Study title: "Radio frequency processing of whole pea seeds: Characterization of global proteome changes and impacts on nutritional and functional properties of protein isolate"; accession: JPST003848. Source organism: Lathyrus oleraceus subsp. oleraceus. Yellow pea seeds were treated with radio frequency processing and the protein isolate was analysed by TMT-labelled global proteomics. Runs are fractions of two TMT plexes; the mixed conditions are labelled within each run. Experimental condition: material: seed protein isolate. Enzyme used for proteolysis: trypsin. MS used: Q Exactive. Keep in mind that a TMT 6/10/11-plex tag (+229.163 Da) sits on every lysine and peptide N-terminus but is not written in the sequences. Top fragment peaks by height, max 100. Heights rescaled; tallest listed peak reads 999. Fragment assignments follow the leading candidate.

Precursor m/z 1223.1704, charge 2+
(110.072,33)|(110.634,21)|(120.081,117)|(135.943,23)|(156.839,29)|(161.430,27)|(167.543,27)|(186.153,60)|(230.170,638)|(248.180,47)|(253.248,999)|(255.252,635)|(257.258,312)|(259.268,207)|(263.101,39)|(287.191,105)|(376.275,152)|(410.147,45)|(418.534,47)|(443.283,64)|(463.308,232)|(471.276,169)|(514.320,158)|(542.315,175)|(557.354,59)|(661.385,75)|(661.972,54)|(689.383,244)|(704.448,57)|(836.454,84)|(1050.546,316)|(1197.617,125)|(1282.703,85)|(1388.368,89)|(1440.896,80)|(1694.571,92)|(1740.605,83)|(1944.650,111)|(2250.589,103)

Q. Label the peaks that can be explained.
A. F immonium 120.081, whole tag 230.170, b1 287.191, y1 376.275, a3 443.283, y2 463.308, b3 471.276, a4 514.320, b4 542.315, a5 661.385, b5 689.383, y5 704.448, b6 836.454, b8 1050.546, b9 1197.617

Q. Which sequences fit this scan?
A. GPSAFFVDFLMGGVSAAVSK (99%)

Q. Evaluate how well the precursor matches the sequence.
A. Using the theoretical m/z of 1223.1663, one obtains an error of +3.4 ppm.

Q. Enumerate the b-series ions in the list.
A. b1, b3, b4, b5, b6, b8 and b9.